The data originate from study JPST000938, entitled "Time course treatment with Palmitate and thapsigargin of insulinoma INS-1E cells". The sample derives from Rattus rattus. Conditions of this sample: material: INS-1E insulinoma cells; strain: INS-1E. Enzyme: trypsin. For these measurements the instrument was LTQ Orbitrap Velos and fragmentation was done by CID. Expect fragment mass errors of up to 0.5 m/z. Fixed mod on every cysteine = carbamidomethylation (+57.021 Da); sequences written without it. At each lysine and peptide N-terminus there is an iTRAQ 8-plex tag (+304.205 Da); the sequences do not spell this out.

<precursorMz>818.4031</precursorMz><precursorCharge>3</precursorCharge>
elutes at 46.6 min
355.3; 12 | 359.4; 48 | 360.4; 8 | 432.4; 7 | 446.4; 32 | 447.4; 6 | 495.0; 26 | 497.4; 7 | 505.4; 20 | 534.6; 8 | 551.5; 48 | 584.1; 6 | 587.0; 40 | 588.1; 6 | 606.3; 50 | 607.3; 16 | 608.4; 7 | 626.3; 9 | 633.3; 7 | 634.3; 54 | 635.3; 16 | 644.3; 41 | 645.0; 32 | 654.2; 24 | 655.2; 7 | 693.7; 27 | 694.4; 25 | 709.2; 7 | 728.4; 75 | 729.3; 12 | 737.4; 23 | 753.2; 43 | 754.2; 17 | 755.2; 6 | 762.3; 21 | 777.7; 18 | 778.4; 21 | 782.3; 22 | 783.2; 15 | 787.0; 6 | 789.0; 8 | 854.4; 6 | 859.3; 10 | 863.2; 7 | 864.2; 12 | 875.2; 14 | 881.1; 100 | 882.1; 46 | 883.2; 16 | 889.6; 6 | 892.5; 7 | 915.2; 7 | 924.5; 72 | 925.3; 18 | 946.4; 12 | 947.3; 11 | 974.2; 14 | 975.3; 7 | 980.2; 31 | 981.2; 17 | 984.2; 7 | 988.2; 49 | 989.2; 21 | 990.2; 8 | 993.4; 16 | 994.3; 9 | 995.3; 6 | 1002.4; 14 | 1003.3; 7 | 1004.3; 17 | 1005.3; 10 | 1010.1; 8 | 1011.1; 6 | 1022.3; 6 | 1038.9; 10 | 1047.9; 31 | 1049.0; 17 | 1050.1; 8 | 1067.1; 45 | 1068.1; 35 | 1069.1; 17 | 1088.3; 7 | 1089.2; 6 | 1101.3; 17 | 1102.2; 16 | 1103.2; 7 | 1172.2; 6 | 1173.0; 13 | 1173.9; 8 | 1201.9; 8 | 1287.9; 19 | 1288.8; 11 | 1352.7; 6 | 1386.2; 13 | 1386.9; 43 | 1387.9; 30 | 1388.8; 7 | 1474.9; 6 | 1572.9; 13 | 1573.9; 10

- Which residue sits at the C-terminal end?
  Arginine (R)

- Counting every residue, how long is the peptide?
  19 residues in total.

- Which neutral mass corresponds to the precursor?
  Multiplying (m/z − 1.00728) by 3 gives a neutral mass of 2452.187 Da.

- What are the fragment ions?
  y3 +PSR 359.4 | y4 +S 446.4 | y6 +M(+15.99)C 753.2 | y7 +Q 881.1 | y8 +V 980.2 | y12 1352.7 | b2 +SL 505.4 | b3 +E 634.3 | b5 +PQ 859.3 | b6 +E 988.2 | b7²⁺ +I 551.5 | b8²⁺ +A 587.0 | b9²⁺ +D 644.3 | b10²⁺ +V 693.7 | b11²⁺ +S 737.4 | b12 +V 1572.9 | b12²⁺ 787.0 | b14²⁺ +QM(+15.99) 924.5 | b15²⁺ +C 1004.3 | b16²⁺ +S 1047.9 | y7-H2O 863.2 | y7-NH3 864.2 | b11-H2O²⁺ 728.4 | b16-H2O²⁺ 1038.9 | y5 or a3 606.3 | y3+i 360.4 | y4+i 447.4 | b3+i 635.3 | y6+i 754.2 | y7+i 882.1 | y8+i 981.2 | b6+i 989.2 | b12+i 1573.9

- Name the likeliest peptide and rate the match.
  - SLEPQEIADVSVQM(+15.99)CSPSR 0.99